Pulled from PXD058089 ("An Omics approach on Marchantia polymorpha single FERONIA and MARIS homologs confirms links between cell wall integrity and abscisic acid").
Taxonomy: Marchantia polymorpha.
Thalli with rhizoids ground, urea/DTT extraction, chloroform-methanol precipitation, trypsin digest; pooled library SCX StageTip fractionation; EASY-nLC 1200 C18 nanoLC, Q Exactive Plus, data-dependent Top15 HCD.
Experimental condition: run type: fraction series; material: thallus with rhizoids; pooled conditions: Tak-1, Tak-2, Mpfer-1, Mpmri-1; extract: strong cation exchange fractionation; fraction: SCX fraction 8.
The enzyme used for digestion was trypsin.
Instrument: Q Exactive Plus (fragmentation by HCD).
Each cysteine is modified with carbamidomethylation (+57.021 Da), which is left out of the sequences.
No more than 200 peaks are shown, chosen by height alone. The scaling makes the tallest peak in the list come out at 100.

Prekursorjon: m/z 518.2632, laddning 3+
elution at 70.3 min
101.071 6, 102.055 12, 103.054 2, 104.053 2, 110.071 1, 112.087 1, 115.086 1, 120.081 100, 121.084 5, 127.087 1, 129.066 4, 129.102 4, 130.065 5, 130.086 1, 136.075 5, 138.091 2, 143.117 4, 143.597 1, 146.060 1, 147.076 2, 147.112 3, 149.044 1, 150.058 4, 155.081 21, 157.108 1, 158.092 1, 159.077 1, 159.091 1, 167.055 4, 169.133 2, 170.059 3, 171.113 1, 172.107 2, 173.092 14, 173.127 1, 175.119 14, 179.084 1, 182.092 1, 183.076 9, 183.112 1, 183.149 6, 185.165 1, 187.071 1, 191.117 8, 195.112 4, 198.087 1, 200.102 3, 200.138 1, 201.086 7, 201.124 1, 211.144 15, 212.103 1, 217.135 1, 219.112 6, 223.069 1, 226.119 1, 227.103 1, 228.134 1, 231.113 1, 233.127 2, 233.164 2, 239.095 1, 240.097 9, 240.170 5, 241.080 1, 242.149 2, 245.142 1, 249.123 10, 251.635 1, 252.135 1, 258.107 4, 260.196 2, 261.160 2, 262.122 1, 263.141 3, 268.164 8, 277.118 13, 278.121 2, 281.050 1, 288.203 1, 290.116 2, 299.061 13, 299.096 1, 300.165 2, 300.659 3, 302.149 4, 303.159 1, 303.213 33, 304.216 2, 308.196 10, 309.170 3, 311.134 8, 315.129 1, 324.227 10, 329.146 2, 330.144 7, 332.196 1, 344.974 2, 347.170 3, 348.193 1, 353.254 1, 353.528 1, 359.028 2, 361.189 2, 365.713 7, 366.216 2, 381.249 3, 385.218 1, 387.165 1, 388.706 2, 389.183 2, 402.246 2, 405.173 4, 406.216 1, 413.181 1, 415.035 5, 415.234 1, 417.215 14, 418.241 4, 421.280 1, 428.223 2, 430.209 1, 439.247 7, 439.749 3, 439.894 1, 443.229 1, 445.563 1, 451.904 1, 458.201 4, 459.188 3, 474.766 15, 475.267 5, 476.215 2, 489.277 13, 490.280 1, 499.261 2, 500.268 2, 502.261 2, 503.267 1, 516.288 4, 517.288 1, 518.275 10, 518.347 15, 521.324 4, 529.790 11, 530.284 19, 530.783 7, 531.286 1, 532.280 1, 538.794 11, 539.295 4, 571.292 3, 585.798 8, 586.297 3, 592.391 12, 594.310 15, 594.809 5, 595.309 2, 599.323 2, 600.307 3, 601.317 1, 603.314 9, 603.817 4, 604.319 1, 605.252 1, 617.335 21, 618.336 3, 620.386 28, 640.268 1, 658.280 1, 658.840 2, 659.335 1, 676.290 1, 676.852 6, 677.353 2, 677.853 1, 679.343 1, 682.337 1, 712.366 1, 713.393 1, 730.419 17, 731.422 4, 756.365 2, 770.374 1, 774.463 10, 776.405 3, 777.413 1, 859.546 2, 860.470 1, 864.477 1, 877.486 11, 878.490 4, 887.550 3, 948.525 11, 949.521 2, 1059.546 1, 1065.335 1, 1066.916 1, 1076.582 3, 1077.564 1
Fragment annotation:
y1: 175.119
y2: 303.213
y3: 418.241
y4: 489.277
y4²⁺: 245.142
y5: 617.335
y5²⁺: 309.170
y6: 730.419
y6²⁺: 365.713
y7: 877.486
y7²⁺: 439.247
y8: 948.525
y8²⁺: 474.766
y9: 1076.582
y9²⁺: 538.794
y10²⁺: 603.314
y11²⁺: 676.852
y12²⁺: 712.366
b2: 201.086
b5: 605.252
b6: 676.290
y1-H2O: 157.108
y1-NH3: 158.092
y2-NH3²⁺: 143.597
y5-H2O: 599.323
y5-NH3: 600.307
y5-H2O²⁺: 300.165
y5-NH3²⁺: 300.659
y6-NH3: 713.393
y9-NH3: 1059.546
y9-H2O²⁺: 529.790
y9-NH3²⁺: 530.284
y10-H2O²⁺: 594.310
b2-H2O: 183.076
b3-H2O: 330.144
b4-H2O: 459.188
b6-H2O: 658.280
a1: 102.055
a2: 173.092
AD-CO internal: 159.077
QA-CO internal: 172.107
AD internal: 187.071
AF-CO internal: 191.117
QA internal: 200.102
AF internal: 219.112
FL-CO internal: 233.164
EQ-H2O internal: 240.097
LQ internal: 242.149
FE-CO internal: 249.123
EQ internal: 258.107
FL internal: 261.160
FE internal: 277.118
EQA-H2O internal: 311.134
QAD internal: 315.129
EQA internal: 329.146
AFL internal: 332.196
QAF internal: 347.170
FEQ-H2O internal: 387.165
FEQ internal: 405.173
AFEQ internal: 476.215
imm(Q): 101.071
imm(R-NH3): 112.087
imm(F): 120.081
imm(F)+i: 121.084
FE internal+i: 278.121
y2+i: 304.216
y6²⁺+i: 366.216
y7²⁺+i: 439.749
y8²⁺+i: 475.267
y4+i: 490.280
y9-NH3²⁺+i: 530.783
y9-NH3²⁺+2i: 531.286
y9²⁺+i: 539.295
y10-H2O²⁺+i: 594.809
y10-H2O²⁺+2i: 595.309
y10²⁺+i: 603.817
y10²⁺+2i: 604.319
y5+i: 618.336
y11²⁺+i: 677.353
y11²⁺+2i: 677.853
y6+i: 731.422
y7+i: 878.490
y8+i: 949.521
Best candidate: EAFEQAFLQADKR, 99%
PTMs: none | Chemical formula: C69H105N19O22 | Source protein: protein-serine/threonine phosphatase (Mp_6g19810, A0AAF6BTY1) | Protein's organism: Marchantia polymorpha | Neutral mass: 1551.768 Da